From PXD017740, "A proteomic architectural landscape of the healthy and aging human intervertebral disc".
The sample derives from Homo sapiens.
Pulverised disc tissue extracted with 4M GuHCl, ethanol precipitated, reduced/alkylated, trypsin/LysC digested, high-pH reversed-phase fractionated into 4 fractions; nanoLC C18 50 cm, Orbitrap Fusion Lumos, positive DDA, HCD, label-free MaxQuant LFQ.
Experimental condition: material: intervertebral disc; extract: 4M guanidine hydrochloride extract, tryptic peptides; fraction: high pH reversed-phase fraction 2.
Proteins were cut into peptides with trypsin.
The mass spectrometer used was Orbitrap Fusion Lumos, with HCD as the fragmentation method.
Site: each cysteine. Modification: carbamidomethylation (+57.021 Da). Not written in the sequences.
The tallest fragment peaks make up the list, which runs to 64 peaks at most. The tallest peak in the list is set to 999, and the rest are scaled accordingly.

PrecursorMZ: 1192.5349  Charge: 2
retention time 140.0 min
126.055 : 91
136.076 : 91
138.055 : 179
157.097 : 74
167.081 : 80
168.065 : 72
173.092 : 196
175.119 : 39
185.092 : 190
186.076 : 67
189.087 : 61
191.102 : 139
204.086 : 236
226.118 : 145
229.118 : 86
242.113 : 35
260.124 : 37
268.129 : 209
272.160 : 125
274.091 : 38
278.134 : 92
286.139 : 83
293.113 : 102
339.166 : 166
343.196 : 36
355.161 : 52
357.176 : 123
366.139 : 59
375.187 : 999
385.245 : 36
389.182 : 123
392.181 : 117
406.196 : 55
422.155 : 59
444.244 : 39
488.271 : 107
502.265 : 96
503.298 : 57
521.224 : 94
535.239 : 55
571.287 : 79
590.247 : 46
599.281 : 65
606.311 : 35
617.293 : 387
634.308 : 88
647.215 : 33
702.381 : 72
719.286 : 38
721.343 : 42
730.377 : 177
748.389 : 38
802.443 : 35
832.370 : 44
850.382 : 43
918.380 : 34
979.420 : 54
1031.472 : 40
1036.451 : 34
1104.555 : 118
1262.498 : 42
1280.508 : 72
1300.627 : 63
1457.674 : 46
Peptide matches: {"VEYELSEEGDEPQYLDLPSTA": "near certain"}
Formula: C104H154N22O42
Calculated monoisotopic mass: 2383.0591 Da
Explained intensity: 71%
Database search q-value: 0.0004
Observed mass: 2383.055 Da
Labelled peaks:
126.055 : 91 (?)
136.076 : 91 (immonium Y)
138.055 : 179 (?)
157.097 : 74 (int(PS-28))
167.081 : 80 (int(PS-18))
168.065 : 72 (?)
173.092 : 196 (y2-18)
175.119 : 39 (?)
185.092 : 190 (int(PS))
186.076 : 67 (?)
189.087 : 61 (int(ST))
191.102 : 139 (y2)
204.086 : 236 (?)
226.118 : 145 (int(PQ))
229.118 : 86 (b2)
242.113 : 35 (?)
260.124 : 37 (y3-18)
268.129 : 209 (int(PST-18))
272.160 : 125 (?)
274.091 : 38 (?)
278.134 : 92 (y3)
286.139 : 83 (int(PST))
293.113 : 102 (int(EY))
339.166 : 166 (?)
343.196 : 36 (?)
355.161 : 52 (int(EPQ))
357.176 : 123 (y4-18)
366.139 : 59 (?)
375.187 : 999 (y4)
385.245 : 36 (?)
389.182 : 123 (int(PQY))
392.181 : 117 (b3)
406.196 : 55 (int(YEL))
422.155 : 59 (int(EYE))
444.244 : 39 (?)
488.271 : 107 (y5)
502.265 : 96 (int(PQYL))
503.298 : 57 (?)
521.224 : 94 (b4)
535.239 : 55 (int(EYEL))
571.287 : 79 (?)
590.247 : 46 (?)
599.281 : 65 (?)
606.311 : 35 (a5)
617.293 : 387 (int(PQYLD))
634.308 : 88 (b5)
647.215 : 33 (?)
702.381 : 72 (?)
719.286 : 38 (?)
721.343 : 42 (b6)
730.377 : 177 (int(PQYLDL))
748.389 : 38 (?)
802.443 : 35 (?)
832.370 : 44 (b7-18)
850.382 : 43 (b7)
918.380 : 34 (?)
979.420 : 54 (b8)
1031.472 : 40 (?)
1036.451 : 34 (b9)
1104.555 : 118 (y10)
1262.498 : 42 (b11-18)
1280.508 : 72 (b11)
1300.627 : 63 (?)
1457.674 : 46 (?)